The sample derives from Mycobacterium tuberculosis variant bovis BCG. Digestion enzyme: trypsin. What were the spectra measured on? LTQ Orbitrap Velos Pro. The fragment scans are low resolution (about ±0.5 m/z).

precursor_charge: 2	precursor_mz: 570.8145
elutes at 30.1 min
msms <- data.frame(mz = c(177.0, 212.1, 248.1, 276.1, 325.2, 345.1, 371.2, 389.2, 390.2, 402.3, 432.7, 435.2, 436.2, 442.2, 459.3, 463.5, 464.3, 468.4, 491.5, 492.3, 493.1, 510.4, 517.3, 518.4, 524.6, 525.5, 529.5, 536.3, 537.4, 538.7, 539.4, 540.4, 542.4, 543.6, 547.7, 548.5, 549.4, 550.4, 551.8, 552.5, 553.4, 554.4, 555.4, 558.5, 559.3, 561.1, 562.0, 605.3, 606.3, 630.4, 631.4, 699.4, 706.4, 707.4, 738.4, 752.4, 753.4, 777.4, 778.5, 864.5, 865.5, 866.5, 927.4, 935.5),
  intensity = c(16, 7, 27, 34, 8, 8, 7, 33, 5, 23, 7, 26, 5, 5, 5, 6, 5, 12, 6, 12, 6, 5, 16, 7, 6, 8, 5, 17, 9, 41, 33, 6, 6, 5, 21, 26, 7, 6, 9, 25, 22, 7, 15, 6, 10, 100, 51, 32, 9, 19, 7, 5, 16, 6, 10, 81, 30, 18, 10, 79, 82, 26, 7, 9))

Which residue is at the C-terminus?
Arginine, written R.

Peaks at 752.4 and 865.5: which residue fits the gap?
Here the gap is 113.1, a match for leucine or isoleucine (L/I) with its residue mass of 113.1.

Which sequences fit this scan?
M[Oxidation]KLFGLPYR (99%)

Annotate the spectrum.
248.1 [a(2)] | 276.1 [b(2)] | 371.2 [b(3)-H2O] | 389.2 [b(3)] | 390.2 [b(3) 13C] | 402.3 [b(7) 2+] | 435.2 [y(3)] | 436.2 [y(3) 13C] | 536.3 [b(4)] | 548.5 [y(4)] | 549.4 [y(4) 13C] | 605.3 [y(5)] | 606.3 [y(5) 13C] | 706.4 [b(6)] | 707.4 [b(6) 13C] | 752.4 [y(6)] | 753.4 [y(6) 13C] | 865.5 [y(7)] | 866.5 [y(7) 13C]

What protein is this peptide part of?
Uncharacterized protein Rv0088 (Rv0088, P9WM73), residues 130 to 138.

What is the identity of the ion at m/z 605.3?
Peak m/z 605.3 -> y(5): the last 5 residues (GLPYR), charge 1+.